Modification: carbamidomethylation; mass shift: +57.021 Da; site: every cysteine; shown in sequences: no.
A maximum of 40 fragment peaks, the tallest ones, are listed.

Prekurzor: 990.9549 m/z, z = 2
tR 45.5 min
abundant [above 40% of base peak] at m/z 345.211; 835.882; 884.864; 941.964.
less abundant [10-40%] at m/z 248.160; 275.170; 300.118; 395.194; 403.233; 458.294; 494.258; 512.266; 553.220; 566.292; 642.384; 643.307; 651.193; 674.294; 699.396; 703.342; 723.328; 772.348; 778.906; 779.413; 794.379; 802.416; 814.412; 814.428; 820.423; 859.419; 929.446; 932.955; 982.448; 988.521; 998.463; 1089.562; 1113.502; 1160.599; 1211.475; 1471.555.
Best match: GGET(ph)PEGLATSVVHYGAGAK
Match probability: 99%
Modified residues: phosphorylation on T4
Chemical formula: C82H130N23O32P
Precursor error: -1.9 ppm
Intensity explained: 40%
Bond coverage: 10 of 19
Source protein: Proline-rich protein 12 (PRR12, Q9ULL5)
Measured neutral mass: 1979.895 Da
Residues whose order the peaks leave open: G1-T4, P5-E6, G7-L8, S11-V12, G16-A17, G18-K20
Labelled peaks:
ion	m/z
parent-H3PO4²⁺	941.964
y12	1160.599
parent-NH3²⁺	982.448
y16²⁺ M+1	779.413
b8-H3PO4	723.328
y17-H3PO4²⁺	820.423
y16²⁺	778.906
b6-H3PO4	553.220
y3	275.170
y10	988.521
y7	703.342
y11	1089.562
b6	651.193
y8	802.416
y6	566.292
y5	403.233
b9-H3PO4	794.379

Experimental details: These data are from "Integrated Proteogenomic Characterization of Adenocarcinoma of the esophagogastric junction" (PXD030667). The sample analysed here came from Homo sapiens. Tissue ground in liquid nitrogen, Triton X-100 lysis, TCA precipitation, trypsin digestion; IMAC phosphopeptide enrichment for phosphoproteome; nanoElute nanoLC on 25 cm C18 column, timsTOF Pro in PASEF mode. For digestion, trypsin was used.